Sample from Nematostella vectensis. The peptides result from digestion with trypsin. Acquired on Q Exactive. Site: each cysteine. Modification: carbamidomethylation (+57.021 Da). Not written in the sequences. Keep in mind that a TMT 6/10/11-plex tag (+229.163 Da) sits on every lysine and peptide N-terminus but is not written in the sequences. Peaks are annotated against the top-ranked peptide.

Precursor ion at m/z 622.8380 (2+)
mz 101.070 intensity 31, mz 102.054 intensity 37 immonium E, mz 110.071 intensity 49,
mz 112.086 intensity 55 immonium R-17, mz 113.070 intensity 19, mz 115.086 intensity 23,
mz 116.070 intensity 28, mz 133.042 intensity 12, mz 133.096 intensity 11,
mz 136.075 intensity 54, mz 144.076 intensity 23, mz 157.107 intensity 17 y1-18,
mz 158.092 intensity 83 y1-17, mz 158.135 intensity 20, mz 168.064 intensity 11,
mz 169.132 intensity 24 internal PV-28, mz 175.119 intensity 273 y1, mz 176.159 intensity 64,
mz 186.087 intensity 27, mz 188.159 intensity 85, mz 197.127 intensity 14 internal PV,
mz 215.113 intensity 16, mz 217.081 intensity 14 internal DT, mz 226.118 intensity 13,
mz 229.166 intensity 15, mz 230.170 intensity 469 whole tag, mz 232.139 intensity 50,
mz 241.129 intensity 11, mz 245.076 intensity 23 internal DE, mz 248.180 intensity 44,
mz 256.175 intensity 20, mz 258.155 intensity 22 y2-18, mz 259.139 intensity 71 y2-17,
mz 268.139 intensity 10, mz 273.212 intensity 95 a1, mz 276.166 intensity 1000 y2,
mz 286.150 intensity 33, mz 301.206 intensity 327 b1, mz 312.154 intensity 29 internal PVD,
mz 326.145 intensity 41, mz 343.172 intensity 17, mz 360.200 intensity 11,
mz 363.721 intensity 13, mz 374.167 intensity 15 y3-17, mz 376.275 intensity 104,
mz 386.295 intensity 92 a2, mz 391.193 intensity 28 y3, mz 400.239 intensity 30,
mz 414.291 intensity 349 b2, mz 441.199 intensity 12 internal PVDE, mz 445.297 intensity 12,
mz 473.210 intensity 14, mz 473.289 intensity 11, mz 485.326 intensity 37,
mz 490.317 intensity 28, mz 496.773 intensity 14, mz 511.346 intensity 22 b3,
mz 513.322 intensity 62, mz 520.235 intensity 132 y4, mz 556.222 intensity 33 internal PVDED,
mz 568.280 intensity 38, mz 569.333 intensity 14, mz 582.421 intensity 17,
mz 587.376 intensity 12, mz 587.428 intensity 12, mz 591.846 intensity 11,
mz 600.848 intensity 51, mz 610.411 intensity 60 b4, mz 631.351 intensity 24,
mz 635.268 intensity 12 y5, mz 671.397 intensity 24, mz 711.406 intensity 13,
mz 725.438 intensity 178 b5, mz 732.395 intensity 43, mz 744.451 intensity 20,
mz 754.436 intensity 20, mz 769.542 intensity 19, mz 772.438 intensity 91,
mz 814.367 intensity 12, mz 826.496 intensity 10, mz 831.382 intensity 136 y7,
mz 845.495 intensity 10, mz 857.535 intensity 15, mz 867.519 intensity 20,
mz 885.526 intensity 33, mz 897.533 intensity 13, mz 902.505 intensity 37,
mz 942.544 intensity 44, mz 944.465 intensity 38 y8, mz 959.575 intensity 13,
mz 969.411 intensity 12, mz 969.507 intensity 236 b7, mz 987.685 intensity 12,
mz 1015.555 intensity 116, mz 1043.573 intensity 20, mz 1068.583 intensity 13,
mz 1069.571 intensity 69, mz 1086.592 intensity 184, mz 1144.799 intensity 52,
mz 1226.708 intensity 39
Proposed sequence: ALPVDEDTR
Estimated probability: 99%
Other contenders: nothing close
PTMs: only the fixed ones | Elemental formula: C50[13C]4H90N13[15N]O19 | Theoretical neutral mass: 1243.6611 Da | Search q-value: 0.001 | From protein: SCP domain-containing protein (NEMVEDRAFT_v1g233975, A7RH92) | Location: 206-214 | Precursor neutral mass: 1243.661 Da | Residues whose order the peaks leave open: none